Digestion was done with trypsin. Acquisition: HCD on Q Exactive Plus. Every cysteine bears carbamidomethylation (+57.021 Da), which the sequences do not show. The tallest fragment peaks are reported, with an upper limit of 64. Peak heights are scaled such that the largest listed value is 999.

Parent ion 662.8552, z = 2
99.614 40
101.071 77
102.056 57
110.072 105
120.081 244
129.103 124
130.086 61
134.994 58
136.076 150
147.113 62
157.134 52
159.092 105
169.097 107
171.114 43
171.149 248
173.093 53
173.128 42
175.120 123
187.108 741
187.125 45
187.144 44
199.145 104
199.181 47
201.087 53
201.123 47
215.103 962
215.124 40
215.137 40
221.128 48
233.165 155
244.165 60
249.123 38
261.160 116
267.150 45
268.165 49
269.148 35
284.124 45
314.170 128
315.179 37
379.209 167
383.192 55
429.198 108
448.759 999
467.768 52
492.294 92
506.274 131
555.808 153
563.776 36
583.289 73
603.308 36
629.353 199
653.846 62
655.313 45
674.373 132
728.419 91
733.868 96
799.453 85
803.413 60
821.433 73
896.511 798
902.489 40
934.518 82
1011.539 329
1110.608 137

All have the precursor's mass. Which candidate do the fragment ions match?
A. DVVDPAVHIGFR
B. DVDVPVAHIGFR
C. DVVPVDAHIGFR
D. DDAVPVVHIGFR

A. Matching b and y ions: 15 for A, 11 for B, 10 for C and 5 for D.

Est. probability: 0.99
Peaks accounted for: {"175.120": "y1", "379.209": "y3", "492.294": "y4", "629.353": "y5", "728.419": "y6", "799.453": "y7", "896.511": "y8", "448.759": "y8^2", "1011.539": "y9", "506.274": "y9^2", "1110.608": "y10", "555.808": "y10^2", "215.103": "b2", "314.170": "b3", "429.198": "b4", "187.108": "a2", "653.846": "p-H2O^2", "169.097": "int. PA", "171.114": "int. AV", "171.149": "int. VV-CO", "199.145": "int. VV", "268.165": "int. PAV", "284.124": "int. DPA", "383.192": "int. VDPA", "110.072": "immonium H", "120.081": "immonium F"}